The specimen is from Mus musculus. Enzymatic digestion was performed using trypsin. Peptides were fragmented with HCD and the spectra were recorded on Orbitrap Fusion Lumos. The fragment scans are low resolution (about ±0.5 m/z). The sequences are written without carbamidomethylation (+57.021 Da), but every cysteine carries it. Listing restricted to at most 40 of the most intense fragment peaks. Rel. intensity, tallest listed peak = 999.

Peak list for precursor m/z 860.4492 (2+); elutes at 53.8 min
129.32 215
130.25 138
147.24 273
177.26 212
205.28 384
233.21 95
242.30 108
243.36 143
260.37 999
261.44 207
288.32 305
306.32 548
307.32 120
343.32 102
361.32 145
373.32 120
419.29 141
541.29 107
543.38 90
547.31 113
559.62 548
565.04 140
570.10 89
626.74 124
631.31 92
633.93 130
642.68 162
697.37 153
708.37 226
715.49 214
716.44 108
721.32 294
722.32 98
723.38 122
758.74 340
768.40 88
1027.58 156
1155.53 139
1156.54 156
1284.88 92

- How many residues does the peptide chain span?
  The peptide has 16 residues.

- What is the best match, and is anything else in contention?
  GFTMQQAAGLRPSDLK, confident

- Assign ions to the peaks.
  * 260.37 = y2
* 559.62 = y5
* 306.32 = b3
* 205.28 = b2
* 758.74 = y14²⁺
* 288.32 = b3-H2O
* 147.24 = y1
* 708.37 = y13²⁺
* 129.32 = y1-H2O
* 715.49 = y6
* 177.26 = a2
* 642.68 = y12²⁺
* 1027.58 = y10
* 243.36 = y2-NH3
* 419.29 = b4-H2O
* 1155.53 = y11
* 547.31 = b5-H2O
* 242.30 = y2-H2O
* 716.44 = y6 isotope

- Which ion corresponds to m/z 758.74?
  Peak m/z 758.74 -> y14²⁺: the last 14 residues (TMQQAAGLRPSDLK), charge 2+.

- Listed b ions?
  b2 and b3.

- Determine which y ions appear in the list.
  y1, y2, y5, y6, y10, y11, y12, y13 and y14.